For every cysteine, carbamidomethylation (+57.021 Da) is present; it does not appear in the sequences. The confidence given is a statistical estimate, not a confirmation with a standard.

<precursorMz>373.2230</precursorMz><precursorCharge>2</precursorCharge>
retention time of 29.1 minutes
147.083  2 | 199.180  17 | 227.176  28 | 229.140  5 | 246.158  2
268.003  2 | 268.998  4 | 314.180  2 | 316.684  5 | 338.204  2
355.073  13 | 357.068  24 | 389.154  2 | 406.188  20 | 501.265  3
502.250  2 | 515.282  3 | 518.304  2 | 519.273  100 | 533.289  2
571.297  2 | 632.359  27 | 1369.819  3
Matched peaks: [(246.158, "y2"), (519.273, "y5"), (632.359, "y6"), (316.684, "y6++"), (227.176, "b2"), (502.250, "y5-NH3"), (199.180, "a2")]
Sequence: LLAAMAR, 80%

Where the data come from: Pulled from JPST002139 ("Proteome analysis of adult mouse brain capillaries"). The origin of the sample is Mus musculus. Experimental condition: time: adult. The sample was digested using trypsin. MS/MS acquired on TripleTOF 5600.